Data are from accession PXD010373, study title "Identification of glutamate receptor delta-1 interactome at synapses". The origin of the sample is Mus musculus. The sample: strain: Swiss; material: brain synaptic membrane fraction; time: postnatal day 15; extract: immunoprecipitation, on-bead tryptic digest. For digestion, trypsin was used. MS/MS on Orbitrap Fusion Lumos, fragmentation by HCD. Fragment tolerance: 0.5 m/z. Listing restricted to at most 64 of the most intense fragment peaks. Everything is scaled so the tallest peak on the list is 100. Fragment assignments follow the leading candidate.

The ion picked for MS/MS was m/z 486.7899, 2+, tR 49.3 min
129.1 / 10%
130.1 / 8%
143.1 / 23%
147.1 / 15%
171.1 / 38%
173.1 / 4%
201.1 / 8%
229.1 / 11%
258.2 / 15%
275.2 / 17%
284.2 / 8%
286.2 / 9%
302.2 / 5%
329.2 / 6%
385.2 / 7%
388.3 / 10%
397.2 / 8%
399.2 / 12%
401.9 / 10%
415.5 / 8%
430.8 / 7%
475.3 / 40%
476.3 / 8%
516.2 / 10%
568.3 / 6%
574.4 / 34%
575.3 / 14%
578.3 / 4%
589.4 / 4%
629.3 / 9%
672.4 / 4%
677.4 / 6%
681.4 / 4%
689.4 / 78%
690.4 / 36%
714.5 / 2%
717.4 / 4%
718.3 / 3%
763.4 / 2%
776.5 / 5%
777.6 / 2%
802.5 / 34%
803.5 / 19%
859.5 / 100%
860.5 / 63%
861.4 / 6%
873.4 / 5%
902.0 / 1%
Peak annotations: 859.5 [y8]; 689.4 [y6]; 860.5 [y8 iso1]; 475.3 [y4]; 171.1 [b2]; 690.4 [y6 iso1]; 574.4 [y5]; 802.5 [y7]; 143.1 [a2]; 803.5 [y7 iso1]; 275.2 [y2]; 258.2 [y2-NH3]; 147.1 [y1]; 575.3 [y5 iso1]; 399.2 [b4]; 229.1 [y4-H2O^2+]; 388.3 [y3]; 129.1 [y1-H2O]; 401.9 [y7^2+]; 476.3 [y4 iso1]; 284.2 [b3]; 568.3 [b6-NH3]; 681.4 [b7-NH3]; 672.4 [y6-NH3]
Proposed peptides:
1. LGLDVSLQK | 99%
PTMs: none; Chemical formula: C43H77N11O14; Theoretical neutral mass: 971.5651 Da; Bond coverage: 8 of 8; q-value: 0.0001; Organism: Mus musculus; Residues the ladder does not order: none